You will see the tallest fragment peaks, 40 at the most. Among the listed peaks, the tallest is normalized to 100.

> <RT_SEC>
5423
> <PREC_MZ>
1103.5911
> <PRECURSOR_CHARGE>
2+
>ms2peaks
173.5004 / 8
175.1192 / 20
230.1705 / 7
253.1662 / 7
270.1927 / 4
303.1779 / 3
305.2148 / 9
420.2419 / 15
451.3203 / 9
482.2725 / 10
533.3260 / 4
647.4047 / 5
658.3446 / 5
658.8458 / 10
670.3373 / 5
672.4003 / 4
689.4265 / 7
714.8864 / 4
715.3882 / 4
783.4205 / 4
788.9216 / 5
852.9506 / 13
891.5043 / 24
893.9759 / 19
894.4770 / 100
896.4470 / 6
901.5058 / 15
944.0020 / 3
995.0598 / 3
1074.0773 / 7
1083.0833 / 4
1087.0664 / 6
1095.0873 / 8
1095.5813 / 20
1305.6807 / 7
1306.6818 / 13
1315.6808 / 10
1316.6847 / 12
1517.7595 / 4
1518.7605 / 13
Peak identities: y7 (891.5043); y1 (175.1192); precursor-NH3 2+ isotope (1095.5813); y15 2+ (893.9759); b5 (901.5058); b1 (420.2419); b9 isotope (1316.6847); b9 (1315.6808); int LRPD (482.2725); intact tag (305.2148); precursor-NH3 2+ (1095.0873); y11 (1305.6807); b3 (689.4265); b9 2+ (658.3446); b3-NH3 (672.4003); b10 2+ isotope (715.3882); y13 (1517.7595); b10 2+ (714.8864); b2 (533.3260); b14-NH3 2+ (944.0020); y2 (303.1779)
Best match: (tmtpro)-DLRPDEVADLFQVTQR (99%)
Modifications: a TMTpro tag on the N-terminus
Theoretical neutral mass: 2205.1714 Da
Precursor error: -1.7 ppm
Bond coverage: 8 of 15
Precursor neutral mass: 2205.168 Da
Order taken from the database: P4-D5, E6-D9, F11-T14

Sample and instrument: The sample analysed here came from Rattus norvegicus. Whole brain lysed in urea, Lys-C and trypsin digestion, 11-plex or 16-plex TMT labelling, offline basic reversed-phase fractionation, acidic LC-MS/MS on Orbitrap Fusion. Sample conditions: material: whole brain. The digest was prepared with trypsin. Measured on Orbitrap Fusion (HCD).